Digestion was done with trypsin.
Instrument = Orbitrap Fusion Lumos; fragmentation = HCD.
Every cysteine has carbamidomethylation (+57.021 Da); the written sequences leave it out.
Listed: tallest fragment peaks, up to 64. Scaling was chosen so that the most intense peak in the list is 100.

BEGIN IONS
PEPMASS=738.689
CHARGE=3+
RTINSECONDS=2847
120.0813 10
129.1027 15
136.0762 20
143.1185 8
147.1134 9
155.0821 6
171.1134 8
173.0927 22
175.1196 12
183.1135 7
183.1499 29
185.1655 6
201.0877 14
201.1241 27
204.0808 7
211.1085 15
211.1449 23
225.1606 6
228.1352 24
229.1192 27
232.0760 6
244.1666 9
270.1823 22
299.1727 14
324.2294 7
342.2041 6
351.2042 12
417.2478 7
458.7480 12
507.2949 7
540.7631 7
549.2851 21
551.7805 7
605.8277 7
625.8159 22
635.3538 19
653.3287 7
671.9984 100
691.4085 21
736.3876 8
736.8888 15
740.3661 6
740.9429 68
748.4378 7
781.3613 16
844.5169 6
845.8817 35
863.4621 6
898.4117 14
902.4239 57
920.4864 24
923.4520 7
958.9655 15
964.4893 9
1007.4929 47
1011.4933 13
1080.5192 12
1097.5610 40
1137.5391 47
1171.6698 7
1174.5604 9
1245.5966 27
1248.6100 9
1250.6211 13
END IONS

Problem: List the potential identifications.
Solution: AEPLLENTEDADDRLDIER (confidence 99%)

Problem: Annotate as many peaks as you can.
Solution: y1 = 175.1196; y3 = 417.2478; y7++ = 458.7480; y9++ = 551.7805; y13++ = 781.3613; y14++ = 845.8817; y15++ = 902.4239; y16++ = 958.9655; y17++ = 1007.4929; y17+++ = 671.9984; b2 = 201.0877; a2 = 173.0927; internal PLL = 324.2294; internal LDI = 342.2041